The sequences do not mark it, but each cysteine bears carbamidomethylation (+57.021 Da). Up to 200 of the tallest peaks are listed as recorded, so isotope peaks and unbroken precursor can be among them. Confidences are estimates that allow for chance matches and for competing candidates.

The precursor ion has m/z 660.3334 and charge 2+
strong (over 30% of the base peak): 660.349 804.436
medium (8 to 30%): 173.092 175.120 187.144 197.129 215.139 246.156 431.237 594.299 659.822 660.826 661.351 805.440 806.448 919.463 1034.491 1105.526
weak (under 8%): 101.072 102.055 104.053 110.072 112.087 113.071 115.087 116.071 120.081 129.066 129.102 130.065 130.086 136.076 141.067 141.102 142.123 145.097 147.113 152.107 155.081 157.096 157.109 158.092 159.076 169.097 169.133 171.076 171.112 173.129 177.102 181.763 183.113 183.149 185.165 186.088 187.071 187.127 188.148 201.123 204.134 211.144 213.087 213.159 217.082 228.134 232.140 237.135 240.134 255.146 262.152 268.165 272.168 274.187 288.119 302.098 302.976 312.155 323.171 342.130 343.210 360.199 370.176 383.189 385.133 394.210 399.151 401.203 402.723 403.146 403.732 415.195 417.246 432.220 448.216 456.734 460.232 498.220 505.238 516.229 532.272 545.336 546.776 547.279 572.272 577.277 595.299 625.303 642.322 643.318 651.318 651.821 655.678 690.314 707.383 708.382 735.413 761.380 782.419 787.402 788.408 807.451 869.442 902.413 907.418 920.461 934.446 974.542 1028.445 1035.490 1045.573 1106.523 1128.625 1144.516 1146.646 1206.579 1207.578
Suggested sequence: ITADDPIYAQGR [0.99]
PTMs: none; Elemental formula: C57H90N16O20; Monoisotopic mass: 1318.6517 Da; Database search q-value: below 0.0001; Taxon: Frankia alni; Residues the ladder does not order: none
Annotated peaks: y7 = 804.436 | y7 iso1 = 805.440 | a2 = 187.144 | y10 = 1105.526 | b2-H2O = 197.129 | b2 = 215.139 | y1 = 175.120 | y5 = 594.299 | y8 = 919.463 | y7 iso2 = 806.448 | int. TA = 173.092 | y9 = 1034.491 | y4 = 431.237 | y10 iso1 = 1106.523 | y7 2+ = 402.723 | b3-H2O = 268.165 | int. TADD = 403.146 | y11 = 1206.579 | Q immonium = 101.072 | int. TAD = 288.119 | y9 iso1 = 1035.490 | int. TA-CO = 145.097 | Y immonium = 136.076 | y6 = 707.383 | y8 iso1 = 920.461 | y2 = 232.140 | y5 iso1 = 595.299 | y11 iso1 = 1207.578 | y3 = 360.199 | int. PI-CO = 183.149 | int. ADD = 302.098 | b5 = 516.229 | y1-NH3 = 158.092 | int. PI = 211.144 | y8 2+ = 460.232 | int. AD = 187.071 | R-NH3 immonium = 112.087 | int. QG = 186.088 | a2 iso1 = 188.148 | int. TA-H2O = 155.081 | b4 = 401.203 | int. DP = 213.087 | b5-H2O = 498.220 | y6 iso1 = 708.382 | y1-H2O = 157.109 | int. ADDP = 399.151 | y5-NH3 = 577.277 | y7 iso3 = 807.451 | y7-NH3 2+ = 394.210 | int. AD-CO = 159.076 | b4-H2O = 383.189

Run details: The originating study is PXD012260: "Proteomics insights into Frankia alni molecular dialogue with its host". The sample was taken from Frankia alni ACN14a. Sample details: strain: ACN14a. Cleavage enzyme: trypsin. Recorded on Q Exactive.